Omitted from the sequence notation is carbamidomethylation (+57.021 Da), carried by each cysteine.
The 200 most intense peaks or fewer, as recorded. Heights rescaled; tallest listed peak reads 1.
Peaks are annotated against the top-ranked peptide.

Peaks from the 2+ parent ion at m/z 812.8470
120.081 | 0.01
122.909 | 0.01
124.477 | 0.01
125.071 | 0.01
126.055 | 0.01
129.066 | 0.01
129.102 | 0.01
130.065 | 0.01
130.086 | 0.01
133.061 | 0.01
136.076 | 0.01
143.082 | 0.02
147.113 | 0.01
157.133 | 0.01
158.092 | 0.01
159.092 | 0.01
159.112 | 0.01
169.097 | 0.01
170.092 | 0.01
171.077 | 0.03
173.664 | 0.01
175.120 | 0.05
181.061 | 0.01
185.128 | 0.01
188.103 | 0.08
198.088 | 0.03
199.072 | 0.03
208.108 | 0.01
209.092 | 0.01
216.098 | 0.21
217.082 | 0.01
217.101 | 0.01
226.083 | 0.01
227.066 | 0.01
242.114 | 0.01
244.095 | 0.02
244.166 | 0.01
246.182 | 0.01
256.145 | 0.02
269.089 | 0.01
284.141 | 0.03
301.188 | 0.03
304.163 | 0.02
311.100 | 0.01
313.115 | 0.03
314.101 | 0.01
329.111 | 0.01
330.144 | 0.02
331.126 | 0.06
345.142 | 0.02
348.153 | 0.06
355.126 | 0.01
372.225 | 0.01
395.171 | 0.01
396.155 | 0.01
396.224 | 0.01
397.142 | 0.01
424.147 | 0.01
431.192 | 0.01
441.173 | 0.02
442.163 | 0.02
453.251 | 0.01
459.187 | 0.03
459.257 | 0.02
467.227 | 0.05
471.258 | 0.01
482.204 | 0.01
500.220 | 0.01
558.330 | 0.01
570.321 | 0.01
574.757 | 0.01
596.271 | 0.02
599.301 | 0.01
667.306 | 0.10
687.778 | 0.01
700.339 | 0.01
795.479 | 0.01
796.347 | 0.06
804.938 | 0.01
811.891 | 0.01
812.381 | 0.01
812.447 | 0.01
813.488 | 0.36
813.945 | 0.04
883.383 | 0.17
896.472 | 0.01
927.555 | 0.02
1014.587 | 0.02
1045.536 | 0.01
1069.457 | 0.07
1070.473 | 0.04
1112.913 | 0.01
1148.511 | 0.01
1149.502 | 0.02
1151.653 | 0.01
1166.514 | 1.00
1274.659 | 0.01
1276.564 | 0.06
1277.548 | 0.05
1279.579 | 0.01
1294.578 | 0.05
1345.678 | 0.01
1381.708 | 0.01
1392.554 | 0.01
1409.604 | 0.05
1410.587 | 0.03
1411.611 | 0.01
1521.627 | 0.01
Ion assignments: 175.120 y1; 304.163 y2; 467.227 y3; 596.271 y4; 667.306 y5; 796.347 y6; 883.383 y7; 1069.457 y8; 1166.514 y9; 1294.578 y10; 1409.604 y11; 216.098 b2; 331.126 b3; 459.187 b4; 158.092 y1-NH3; 1148.511 y9-H2O; 574.757 y9-H2O^2+; 1276.564 y10-H2O; 1277.548 y10-NH3; 198.088 b2-H2O; 199.072 b2-NH3; 313.115 b3-H2O; 314.101 b3-NH3; 441.173 b4-H2O; 442.163 b4-NH3; 188.103 a2; 431.192 a4; 217.082 int TD; 244.095 int DQ; 256.145 int PW-CO; 284.141 int PW; 345.142 int TDQ; 136.076 imm. Y; 159.092 imm. W; 217.101 b2 isotope
ID: NTDQPWSEAEYER
Assignment confidence: confident
Molecular formula: C69H97N19O27; Theoretical neutral mass: 1623.6801 Da; Order taken from the database: N1-T2

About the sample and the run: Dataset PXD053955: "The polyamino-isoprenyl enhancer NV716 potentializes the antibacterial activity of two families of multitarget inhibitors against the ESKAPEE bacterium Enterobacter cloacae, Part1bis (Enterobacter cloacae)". The origin of the sample is Enterobacter cloacae. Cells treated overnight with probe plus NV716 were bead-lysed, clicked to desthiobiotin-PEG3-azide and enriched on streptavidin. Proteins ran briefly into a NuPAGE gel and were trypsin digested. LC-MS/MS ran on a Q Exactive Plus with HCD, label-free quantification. Sample details: strain: ATCC 23355; material: cell lysate; extract: streptavidin enrichment of click-labelled proteins. For digestion, trypsin was used. Instrument = Q Exactive Plus. Fragment peaks have been charge-reduced to 1+ wherever their charge could be determined.